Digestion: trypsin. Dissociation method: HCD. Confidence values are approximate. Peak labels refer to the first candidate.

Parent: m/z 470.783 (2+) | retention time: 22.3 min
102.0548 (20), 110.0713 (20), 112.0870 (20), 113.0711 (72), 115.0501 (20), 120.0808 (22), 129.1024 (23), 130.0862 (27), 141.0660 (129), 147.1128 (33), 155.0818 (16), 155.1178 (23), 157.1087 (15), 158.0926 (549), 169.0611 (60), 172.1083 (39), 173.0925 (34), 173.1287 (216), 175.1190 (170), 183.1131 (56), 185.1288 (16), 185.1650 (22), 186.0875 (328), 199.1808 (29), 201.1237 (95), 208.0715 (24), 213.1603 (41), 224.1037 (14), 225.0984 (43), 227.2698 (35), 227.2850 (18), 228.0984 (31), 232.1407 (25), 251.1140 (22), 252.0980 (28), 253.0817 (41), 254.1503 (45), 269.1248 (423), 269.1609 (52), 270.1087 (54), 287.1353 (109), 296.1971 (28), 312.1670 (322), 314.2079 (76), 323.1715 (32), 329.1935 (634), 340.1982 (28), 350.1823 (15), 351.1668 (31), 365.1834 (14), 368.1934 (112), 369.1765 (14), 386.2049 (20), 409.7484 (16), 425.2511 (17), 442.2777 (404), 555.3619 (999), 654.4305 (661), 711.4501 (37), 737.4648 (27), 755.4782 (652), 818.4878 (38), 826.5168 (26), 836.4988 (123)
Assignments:
y1 +R	175.1190
y2 +G	232.1407
y3 +P	329.1935
y4 +I	442.2777
y5 +L	555.3619
y6 +V	654.4305
y7 +T	755.4782
y8 +A	826.5168
b2 +NA	186.0875
b3 +T	287.1353
b4 +V	386.2049
y1-H2O	157.1087
y3-NH3	312.1670
y4-NH3	425.2511
y7-H2O	737.4648
b2-NH3	169.0611
b3-H2O	269.1248
b3-NH3	270.1087
b4-H2O	368.1934
b4-NH3	369.1765
a2	158.0926
internal-PG	155.0818
internal-AT	173.0925
internal-TV-CO	173.1287
internal-TV-H2O	183.1131
internal-VL-CO	185.1650
internal-TV	201.1237
internal-VL	213.1603
internal-TVL-H2O	296.1971
internal-TVL	314.2079
R-NH3 immonium	112.0870
Best hit: NATVLIPGR
Assignment confidence: very strong
Modified residues: none | Formula: C41H73N13O12 | Matched intensity: 84% | Cleavages seen: 8 of 8 | Precursor neutral mass: 939.551 Da | Peptide ends: one end was not made by the enzyme | Order not fixed by the main ion series: none